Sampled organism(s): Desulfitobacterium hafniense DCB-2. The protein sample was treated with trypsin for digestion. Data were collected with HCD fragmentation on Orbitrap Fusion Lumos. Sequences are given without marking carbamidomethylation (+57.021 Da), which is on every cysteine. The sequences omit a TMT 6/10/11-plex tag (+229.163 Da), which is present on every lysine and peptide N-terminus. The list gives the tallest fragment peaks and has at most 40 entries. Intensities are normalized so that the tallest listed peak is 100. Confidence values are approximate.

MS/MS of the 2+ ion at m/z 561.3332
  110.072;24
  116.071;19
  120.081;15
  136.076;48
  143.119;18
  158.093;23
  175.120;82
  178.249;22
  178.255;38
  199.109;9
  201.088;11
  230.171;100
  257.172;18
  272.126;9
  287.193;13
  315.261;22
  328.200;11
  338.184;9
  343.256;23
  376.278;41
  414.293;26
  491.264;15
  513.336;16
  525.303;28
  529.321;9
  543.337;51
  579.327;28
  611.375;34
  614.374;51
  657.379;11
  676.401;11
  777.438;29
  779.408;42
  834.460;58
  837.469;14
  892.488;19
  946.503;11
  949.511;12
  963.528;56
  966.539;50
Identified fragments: 175.120 y1 +R; 579.327 y5; 779.408 y7 +AE; 343.256 b1 +I; 414.293 b2 +A; 543.337 b3 +E; 614.374 b4 +A; 777.438 b5 +Y; 834.460 b6 +G; 158.093 y1-17; 328.200 y3-17; 491.264 y4-17; 315.261 a1; 201.088 int. AE; 272.126 int. AEA; 136.076 Y immonium; 230.171 whole tag
Match: IAEAYGIR - near certain, 99%
Modified residues: only the fixed ones; Chemical formula: C48[13C]4H85N12[15N]O14; Calculated monoisotopic mass: 1120.6443 Da; Error: +6.7 ppm; Intensity explained: 56%; Bond coverage: 7 of 7; Stretches of unproven order: none